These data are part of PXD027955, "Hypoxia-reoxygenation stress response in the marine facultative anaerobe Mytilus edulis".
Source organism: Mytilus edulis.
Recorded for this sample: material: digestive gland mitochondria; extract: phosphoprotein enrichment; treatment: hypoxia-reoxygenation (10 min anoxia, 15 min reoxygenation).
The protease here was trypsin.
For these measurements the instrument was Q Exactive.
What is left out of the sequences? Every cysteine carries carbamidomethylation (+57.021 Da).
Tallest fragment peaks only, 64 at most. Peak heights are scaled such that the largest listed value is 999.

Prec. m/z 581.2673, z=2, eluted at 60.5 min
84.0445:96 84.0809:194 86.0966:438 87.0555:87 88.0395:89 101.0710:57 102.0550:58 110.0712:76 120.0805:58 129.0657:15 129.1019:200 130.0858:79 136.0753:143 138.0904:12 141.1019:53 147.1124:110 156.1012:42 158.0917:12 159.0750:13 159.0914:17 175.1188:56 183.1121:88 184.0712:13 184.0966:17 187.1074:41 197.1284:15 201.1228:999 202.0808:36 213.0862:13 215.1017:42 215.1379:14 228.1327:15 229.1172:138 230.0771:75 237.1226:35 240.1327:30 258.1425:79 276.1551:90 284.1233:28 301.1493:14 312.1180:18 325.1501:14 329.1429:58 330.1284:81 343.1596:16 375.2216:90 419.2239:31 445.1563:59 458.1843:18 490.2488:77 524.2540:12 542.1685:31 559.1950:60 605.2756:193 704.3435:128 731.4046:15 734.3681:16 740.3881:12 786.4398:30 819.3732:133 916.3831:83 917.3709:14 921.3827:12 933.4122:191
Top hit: DLNDVDDVEK
Conf.: firm, 99%
Formula: C47H76N12O22; Calculated mass: 1160.5197 Da; Precursor mass error: +0.3 ppm; Intensity explained: 79%; Backbone bonds with an ion: 8 of 9; Source protein: Inorganic pyrophosphatase (MEDL_43869, A0A8S3TC42); Location: 185-194
Assigned peaks:
84.0445 96 E-H2O immonium
84.0809 194 K-NH3 immonium
86.0966 438 L/I immonium
87.0555 87 N immonium
88.0395 89 a1
101.0710 57 unassigned
102.0550 58 E immonium
110.0712 76 unassigned
120.0805 58 unassigned
129.0657 15 unassigned
129.1019 200 y1-H2O
130.0858 79 y1-NH3
136.0753 143 unassigned
138.0904 12 unassigned
141.1019 53 unassigned
147.1124 110 y1
156.1012 42 unassigned
158.0917 12 unassigned
159.0750 13 unassigned
159.0914 17 unassigned
175.1188 56 unassigned
183.1121 88 unassigned
184.0712 13 unassigned
184.0966 17 unassigned
187.1074 41 int. DV-CO
197.1284 15 unassigned
201.1228 999 a2
202.0808 36 int. ND-CO
213.0862 13 unassigned
215.1017 42 int. DV
215.1379 14 unassigned
228.1327 15 int. LN
229.1172 138 b2
230.0771 75 int. ND
237.1226 35 unassigned
240.1327 30 unassigned
258.1425 79 y2-H2O
276.1551 90 y2
284.1233 28 unassigned
301.1493 14 unassigned
312.1180 18 unassigned
325.1501 14 b3-H2O
329.1429 58 int. NDV
330.1284 81 int. DVD
343.1596 16 b3
375.2216 90 y3
419.2239 31 unassigned
445.1563 59 int. DVDD
458.1843 18 b4
490.2488 77 y4
524.2540 12 unassigned
542.1685 31 unassigned
559.1950 60 unassigned
605.2756 193 y5
704.3435 128 y6
731.4046 15 unassigned
734.3681 16 unassigned
740.3881 12 unassigned
786.4398 30 unassigned
819.3732 133 y7
916.3831 83 y8-NH3
917.3709 14 unassigned
921.3827 12 unassigned
933.4122 191 y8